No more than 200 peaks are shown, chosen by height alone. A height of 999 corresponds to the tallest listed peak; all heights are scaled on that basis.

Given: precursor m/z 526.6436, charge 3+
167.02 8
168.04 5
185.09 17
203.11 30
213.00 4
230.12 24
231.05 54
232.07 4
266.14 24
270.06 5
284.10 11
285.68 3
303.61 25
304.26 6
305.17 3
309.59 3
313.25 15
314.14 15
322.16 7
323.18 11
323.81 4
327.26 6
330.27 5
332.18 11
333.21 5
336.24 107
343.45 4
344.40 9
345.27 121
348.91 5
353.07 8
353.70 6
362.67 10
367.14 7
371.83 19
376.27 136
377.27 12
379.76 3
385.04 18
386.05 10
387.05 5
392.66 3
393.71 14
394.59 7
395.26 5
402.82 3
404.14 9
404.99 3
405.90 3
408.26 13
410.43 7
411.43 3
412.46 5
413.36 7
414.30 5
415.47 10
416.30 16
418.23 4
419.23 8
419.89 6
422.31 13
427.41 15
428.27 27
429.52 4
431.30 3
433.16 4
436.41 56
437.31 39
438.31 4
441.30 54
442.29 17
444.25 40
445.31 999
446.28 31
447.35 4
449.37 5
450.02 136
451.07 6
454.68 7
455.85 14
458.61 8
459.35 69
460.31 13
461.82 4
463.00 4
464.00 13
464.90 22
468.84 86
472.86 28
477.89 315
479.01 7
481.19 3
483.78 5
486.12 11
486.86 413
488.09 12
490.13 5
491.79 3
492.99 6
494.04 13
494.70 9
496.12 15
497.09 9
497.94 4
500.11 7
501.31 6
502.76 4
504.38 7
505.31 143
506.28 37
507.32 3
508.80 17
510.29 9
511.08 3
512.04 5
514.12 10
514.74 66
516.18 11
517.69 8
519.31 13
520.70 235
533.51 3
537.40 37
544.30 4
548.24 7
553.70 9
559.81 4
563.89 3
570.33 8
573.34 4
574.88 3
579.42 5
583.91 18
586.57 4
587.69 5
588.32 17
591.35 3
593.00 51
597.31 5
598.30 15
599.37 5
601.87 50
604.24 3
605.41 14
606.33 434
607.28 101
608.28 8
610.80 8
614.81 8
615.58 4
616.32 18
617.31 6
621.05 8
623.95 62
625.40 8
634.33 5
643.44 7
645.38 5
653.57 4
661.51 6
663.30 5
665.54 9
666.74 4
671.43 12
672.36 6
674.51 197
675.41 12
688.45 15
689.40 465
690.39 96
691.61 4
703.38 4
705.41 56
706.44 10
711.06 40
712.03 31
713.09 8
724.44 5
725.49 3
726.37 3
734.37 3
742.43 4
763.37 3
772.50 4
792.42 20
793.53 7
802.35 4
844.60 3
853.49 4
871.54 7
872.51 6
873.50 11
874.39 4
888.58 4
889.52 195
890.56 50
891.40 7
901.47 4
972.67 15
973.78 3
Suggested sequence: TETK(tmt)PSVTEK(tmt) (high)
Monoisotopic mass: 1576.9078 Da | Share of listed intensity explained: 73% | Bonds covered: 7 of 9 | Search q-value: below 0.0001 | Organism: Homo sapiens | Measured neutral mass: 1576.909 Da
Peak labels: 203.11 a2, 231.05 b2, 303.61 y3^2, 336.24 b4-H2O^2, 345.27 b4^2, 376.27 y1, 377.27 y1+i, 428.27 b6-H2O^2, 436.41 y6-H2O^2, 445.31 y6^2, 450.02 y8^3, 477.89 b7-H2O^2, 486.86 b7^2, 505.31 y2, 506.28 y2+i, 520.70 prec-H2O^3, 537.40 b8^2, 593.00 b9-H2O^2, 601.87 b9^2, 606.33 y3, 607.28 y3+i, 623.95 y7^2, 674.51 y8^2, 689.40 b4, 690.39 b4+i, 705.41 y4, 706.44 y4+i, 889.52 y6, 890.56 y6+i

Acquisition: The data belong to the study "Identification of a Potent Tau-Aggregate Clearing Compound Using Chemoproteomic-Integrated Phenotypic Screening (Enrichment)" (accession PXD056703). The sample was taken from Homo sapiens. Sample details: strain: SH-SY5Y; material: cell lysate; extract: streptavidin enrichment of probe-labelled proteins. The peptides result from digestion with trypsin. Instrument: Orbitrap Fusion Lumos, CID. Fragment masses are of low resolution, good to about 0.5 m/z.